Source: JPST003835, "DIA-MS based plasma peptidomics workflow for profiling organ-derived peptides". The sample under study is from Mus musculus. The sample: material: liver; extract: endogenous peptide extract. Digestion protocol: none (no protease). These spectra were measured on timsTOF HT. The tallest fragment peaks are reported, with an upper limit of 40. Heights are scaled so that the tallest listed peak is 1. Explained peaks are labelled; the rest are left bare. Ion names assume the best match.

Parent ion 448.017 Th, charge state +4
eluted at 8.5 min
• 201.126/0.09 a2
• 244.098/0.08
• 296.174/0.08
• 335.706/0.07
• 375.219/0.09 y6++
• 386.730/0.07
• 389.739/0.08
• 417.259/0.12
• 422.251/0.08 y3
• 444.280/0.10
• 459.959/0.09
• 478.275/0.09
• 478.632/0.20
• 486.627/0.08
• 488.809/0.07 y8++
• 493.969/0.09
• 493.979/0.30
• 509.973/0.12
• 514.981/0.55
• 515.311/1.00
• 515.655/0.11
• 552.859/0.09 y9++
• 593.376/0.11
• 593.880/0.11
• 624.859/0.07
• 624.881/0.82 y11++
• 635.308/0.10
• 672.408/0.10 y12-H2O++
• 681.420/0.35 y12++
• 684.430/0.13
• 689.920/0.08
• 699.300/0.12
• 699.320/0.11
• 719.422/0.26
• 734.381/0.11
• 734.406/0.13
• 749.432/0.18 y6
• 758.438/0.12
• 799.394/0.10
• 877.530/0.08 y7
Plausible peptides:
- DLQALGSKVKAQKKKM[+15.9949] (confidence 0.90)
Modifications: oxidation on M16 | Theoretical neutral mass: 1788.0291 Da | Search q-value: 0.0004 | Taxon: Mus musculus | Residues whose order the peaks leave open: D1-A4, G6-S7, A11-K13, K14-M16